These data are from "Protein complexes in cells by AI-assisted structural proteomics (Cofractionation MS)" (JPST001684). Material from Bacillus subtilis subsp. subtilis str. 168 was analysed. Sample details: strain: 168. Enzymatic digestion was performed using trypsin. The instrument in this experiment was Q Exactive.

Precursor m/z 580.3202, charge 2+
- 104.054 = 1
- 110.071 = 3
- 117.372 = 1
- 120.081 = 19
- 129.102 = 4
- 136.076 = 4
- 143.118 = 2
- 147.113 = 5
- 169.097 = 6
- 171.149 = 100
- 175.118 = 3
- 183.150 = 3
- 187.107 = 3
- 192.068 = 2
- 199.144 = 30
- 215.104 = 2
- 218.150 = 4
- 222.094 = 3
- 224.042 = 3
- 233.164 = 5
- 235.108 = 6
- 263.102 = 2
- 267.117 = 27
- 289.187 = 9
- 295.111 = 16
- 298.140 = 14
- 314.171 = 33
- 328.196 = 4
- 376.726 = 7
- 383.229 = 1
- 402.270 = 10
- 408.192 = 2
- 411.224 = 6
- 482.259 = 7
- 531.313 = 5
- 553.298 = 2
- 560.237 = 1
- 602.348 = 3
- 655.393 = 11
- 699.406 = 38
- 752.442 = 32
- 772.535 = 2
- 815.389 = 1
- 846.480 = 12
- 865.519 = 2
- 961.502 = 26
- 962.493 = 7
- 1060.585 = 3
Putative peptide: VVDFPAELAAK (0.99)
Molecular formula: C54H86N12O16
Calculated monoisotopic mass: 1158.6285 Da
Precursor mass error: -2.3 ppm
Intensity explained: 70%
Source protein: Uncharacterized protein YccF (yccF, O34478)
Residues: 26-36
Residues whose order the peaks leave open: none
Peaks accounted for:
- 104.054 = 1 none
- 110.071 = 3 none
- 117.372 = 1 none
- 120.081 = 19 F immonium
- 129.102 = 4 y1-H2O
- 136.076 = 4 none
- 143.118 = 2 none
- 147.113 = 5 y1
- 169.097 = 6 internal PA
- 171.149 = 100 a2
- 175.118 = 3 none
- 183.150 = 3 none
- 187.107 = 3 internal VD-CO
- 192.068 = 2 none
- 199.144 = 30 b2
- 215.104 = 2 internal VD
- 218.150 = 4 y2
- 222.094 = 3 none
- 224.042 = 3 none
- 233.164 = 5 none
- 235.108 = 6 internal DF-CO
- 263.102 = 2 internal DF
- 267.117 = 27 none
- 289.187 = 9 y3
- 295.111 = 16 none
- 298.140 = 14 internal PAE
- 314.171 = 33 b3
- 328.196 = 4 none
- 376.726 = 7 none
- 383.229 = 1 none
- 402.270 = 10 y4
- 408.192 = 2 none
- 411.224 = 6 internal PAEL
- 482.259 = 7 internal PAELA
- 531.313 = 5 y5
- 553.298 = 2 internal PAELAA
- 560.237 = 1 none
- 602.348 = 3 y6
- 655.393 = 11 none
- 699.406 = 38 y7
- 752.442 = 32 none
- 772.535 = 2 none
- 815.389 = 1 none
- 846.480 = 12 y8
- 865.519 = 2 none
- 961.502 = 26 y9
- 962.493 = 7 none
- 1060.585 = 3 none